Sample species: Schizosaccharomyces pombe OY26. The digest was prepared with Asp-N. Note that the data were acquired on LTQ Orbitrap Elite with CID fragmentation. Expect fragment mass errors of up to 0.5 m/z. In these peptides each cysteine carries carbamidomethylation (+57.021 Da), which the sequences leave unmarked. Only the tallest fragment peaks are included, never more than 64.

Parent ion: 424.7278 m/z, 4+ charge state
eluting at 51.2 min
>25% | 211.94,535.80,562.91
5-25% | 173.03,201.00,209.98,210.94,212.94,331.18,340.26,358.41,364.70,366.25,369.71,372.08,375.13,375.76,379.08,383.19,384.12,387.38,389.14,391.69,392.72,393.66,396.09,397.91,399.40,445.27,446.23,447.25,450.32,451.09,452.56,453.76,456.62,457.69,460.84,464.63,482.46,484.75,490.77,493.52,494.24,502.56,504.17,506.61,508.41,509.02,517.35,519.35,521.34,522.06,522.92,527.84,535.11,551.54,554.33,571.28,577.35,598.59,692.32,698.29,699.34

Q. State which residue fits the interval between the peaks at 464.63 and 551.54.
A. They sit 86.91 apart, and that matches serine (S) (residue mass 87.03).

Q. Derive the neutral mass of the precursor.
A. The expression (m/z − 1.00728) × 4 evaluates to 1694.882 Da.

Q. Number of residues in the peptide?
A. A total of 17 residues.

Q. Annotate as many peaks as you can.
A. 562.91 (y11++), 464.63 (y4), 393.66 (y3 or b9-H2O++), 598.59 (y12++), 551.54 (y5)

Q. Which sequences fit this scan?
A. DGTKVASGSVDKSAKVF
Match probability: 0.99

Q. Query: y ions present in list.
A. y4, y5, y11 and y12.

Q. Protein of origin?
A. Poly(A)+ RNA export protein (rae1, P41838), residues 85 to 101.

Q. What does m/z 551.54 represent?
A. The ion at m/z 551.54 is y5, corresponding to the last 5 residues (SAKVF), charge 1+.